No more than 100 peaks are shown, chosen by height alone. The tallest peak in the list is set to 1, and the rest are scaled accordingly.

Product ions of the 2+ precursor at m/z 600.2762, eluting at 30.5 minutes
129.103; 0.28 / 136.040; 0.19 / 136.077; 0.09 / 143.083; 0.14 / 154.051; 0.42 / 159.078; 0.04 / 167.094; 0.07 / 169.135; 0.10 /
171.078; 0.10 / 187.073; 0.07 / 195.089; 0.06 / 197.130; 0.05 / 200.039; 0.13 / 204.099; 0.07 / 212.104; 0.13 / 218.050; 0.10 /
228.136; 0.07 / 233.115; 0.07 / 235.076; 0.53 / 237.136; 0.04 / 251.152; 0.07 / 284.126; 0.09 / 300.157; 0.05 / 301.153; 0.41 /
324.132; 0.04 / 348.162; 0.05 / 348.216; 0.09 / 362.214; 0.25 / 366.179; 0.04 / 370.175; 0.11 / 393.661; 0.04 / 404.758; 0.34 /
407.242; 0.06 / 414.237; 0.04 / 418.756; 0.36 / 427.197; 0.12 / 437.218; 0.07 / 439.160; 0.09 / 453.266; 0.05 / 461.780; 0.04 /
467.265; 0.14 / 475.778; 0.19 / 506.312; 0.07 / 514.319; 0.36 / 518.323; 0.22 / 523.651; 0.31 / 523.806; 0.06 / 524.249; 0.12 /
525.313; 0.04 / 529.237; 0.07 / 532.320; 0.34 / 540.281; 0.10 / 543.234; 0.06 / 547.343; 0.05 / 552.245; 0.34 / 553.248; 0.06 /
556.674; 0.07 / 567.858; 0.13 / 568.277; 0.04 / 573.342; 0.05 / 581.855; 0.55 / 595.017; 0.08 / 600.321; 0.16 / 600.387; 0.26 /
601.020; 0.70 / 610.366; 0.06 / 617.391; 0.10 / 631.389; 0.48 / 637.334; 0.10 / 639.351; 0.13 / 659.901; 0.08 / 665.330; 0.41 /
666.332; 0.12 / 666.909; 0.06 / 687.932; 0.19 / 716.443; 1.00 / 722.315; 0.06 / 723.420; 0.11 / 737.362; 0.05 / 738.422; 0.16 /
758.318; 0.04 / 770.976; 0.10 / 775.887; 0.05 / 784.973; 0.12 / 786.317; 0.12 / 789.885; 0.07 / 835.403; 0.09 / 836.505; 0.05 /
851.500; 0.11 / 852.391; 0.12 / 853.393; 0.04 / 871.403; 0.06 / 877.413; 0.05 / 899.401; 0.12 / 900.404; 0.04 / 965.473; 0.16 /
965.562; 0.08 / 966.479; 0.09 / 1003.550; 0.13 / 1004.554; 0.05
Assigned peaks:
mz,ion
204.10,y2
301.15,y3
414.24,y4
737.36,y7
852.39,y8
965.47,y9
235.08,b2
348.16,b3
786.32,b7
393.66,b7++
899.40,b8
187.07,y2-NH3
284.13,y3-NH3
171.08,b2-CH4SO
722.32,b7-CH4SO
835.40,b8-CH4SO
758.32,a7
871.40,a8
568.28,p-CH4SO++
853.39,y8 isotope
900.40,b8 isotope
966.48,y9 isotope
Assignment: SM[Oxidation]LDADHLPNA
Assignment confidence: 0.90
Elemental formula: C49H78N14O19S
Monoisotopic mass: 1198.5288 Da
Share of listed intensity explained: 17%
Bond coverage: 6 of 10
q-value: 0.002
Taxon: Homo sapiens

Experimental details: The sample material stems from Homo sapiens. Sample details: strain: Karpas-1106P; material: cells (cell line); health: primary mediastinal large B-cell lymphoma; extract: HLA class-I bound peptides (W6/32 immunopurification). Measurement was carried out with no protease digestion. The instrument was Q Exactive, and the fragmentation method was HCD.